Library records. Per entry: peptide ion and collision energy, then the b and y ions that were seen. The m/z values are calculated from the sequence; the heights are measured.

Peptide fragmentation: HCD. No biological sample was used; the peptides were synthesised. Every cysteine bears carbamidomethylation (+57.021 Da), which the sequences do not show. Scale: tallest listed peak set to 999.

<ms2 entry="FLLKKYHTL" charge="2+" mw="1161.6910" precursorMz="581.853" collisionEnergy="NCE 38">
<mz>132.102 261.160 370.208 374.244 395.235 451.777 465.782 508.319 516.305 533.272 661.367 789.462 793.497 902.546 930.556 1015.630</mz>
<I>100 999 470 30 110 270 130 70 60 200 420 519 70 430 50 50</I>
<assignment>"y1" "b2" "y3" "b3" "y6 2+" "y7 2+" "b7 2+" "y8 2+" "b8 2+" "y4" "y5" "y6" "b6" "y7" "b7" "y8"</assignment>
</ms2>

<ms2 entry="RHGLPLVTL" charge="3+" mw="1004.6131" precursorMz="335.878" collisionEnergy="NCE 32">
<mz>132.102 147.587 176.098 232.640 233.150 281.166 294.167 351.189 464.273 561.326 674.410 773.478</mz>
<I>280 30 20 130 140 110 20 120 999 30 400 30</I>
<assignment>"y1" "b2 2+" "b3 2+" "b4 2+" "y2" "b5 2+" "b2" "b3" "b4" "b5" "b6" "b7"</assignment>
</ms2>

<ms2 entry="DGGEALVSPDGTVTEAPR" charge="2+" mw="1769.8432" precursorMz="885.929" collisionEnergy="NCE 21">
<mz>175.119 230.077 272.172 343.209 359.120 430.157 472.251 543.241 565.278 573.299 642.309 671.354 672.367 706.873 729.341 830.437 945.464 1042.516 1099.490 1129.548 1198.559 1228.617 1341.701 1412.738 1428.649 1499.686</mz>
<I>20 10 90 80 50 180 30 450 20 70 529 20 30 30 270 40 20 539 10 999 20 340 90 20 20 20</I>
<assignment>"y1" "b3" "y2" "y3" "b4" "b5" "y4" "b6" "y11 2+" "y5" "b7" "y13 2+" "y6" "y14 2+" "b8" "y8" "y9" "y10" "b12" "y11" "b13" "y12" "y13" "y14" "b15" "b16"</assignment>
</ms2>

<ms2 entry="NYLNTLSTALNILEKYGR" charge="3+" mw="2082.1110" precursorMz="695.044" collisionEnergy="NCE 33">
<mz>175.119 232.140 278.114 391.198 395.204 496.780 505.241 523.299 553.322 588.840 606.288 639.364 652.341 682.880 739.422 765.425 789.946 846.968 878.509 903.510 992.552 1105.636 1176.674 1277.721 1364.753</mz>
<I>360 190 999 839 250 60 30 300 190 140 40 240 370 739 310 559 350 589 310 460 669 430 320 290 460</I>
<assignment>"y1" "y2" "b2" "b3" "y3" "y8 2+" "b4" "y4" "y9 2+" "y10 2+" "b5" "y11 2+" "y5" "y12 2+" "y13 2+" "y6" "y14 2+" "y15 2+" "y7" "y16 2+" "y8" "y9" "y10" "y11" "y12"</assignment>
</ms2>

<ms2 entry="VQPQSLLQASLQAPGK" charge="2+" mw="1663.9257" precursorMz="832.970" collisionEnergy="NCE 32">
<mz>147.113 204.134 228.134 301.187 372.224 453.246 500.283 613.367 653.362 700.399 719.407 766.446 771.436 894.504 899.495 965.541 1012.579 1125.663 1212.695 1340.753 1437.806</mz>
<I>130 140 360 999 310 40 110 80 40 230 729 40 290 30 320 20 370 130 380 40 440</I>
<assignment>"y1" "y2" "b2" "y3" "y4" "b4" "y5" "y6" "b6" "y7" "y14 2+" "b7" "y8" "b8" "y9" "b9" "y10" "y11" "y12" "y13" "y14"</assignment>
</ms2>

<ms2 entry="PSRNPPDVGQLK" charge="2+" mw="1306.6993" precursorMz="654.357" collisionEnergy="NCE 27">
<mz>260.197 455.236 524.762 544.345 581.304 764.369 853.478 1048.517</mz>
<I>200 200 400 999 400 999 200 400</I>
<assignment>"y2" "b4" "b10 2+" "y5" "b11 2+" "b7" "y8" "b10"</assignment>
</ms2>

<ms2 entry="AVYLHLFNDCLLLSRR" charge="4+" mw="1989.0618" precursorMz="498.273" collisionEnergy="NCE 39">
<mz>171.113 175.119 322.714 379.256 418.252 459.271 515.277 516.785 531.336 573.806 644.420 647.340 703.882 772.412 828.954 917.535 1293.673</mz>
<I>160 390 30 30 60 519 340 60 60 180 50 869 999 310 50 40 20</I>
<assignment>"b2" "y1" "y5 2+" "y6 2+" "y3" "y7 2+" "y12 3+" "y8 2+" "y4" "y9 2+" "y5" "y10 2+" "y11 2+" "y12 2+" "y13 2+" "y7" "y10"</assignment>
</ms2>

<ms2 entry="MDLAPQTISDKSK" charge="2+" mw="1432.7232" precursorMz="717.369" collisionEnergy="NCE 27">
<mz>234.145 247.075 360.159 362.240 431.196 502.275 537.793 564.299 594.335 651.849 677.383 778.430 906.489 1003.542 1074.579 1187.663</mz>
<I>17 155 465 34 190 448 121 69 121 52 34 69 17 999 103 34</I>
<assignment>"y2" "b2" "b3" "y3" "b4" "y9 2+" "y10 2+" "y5" "y11 2+" "y12 2+" "y6" "y7" "y8" "y9" "y10" "y11"</assignment>
</ms2>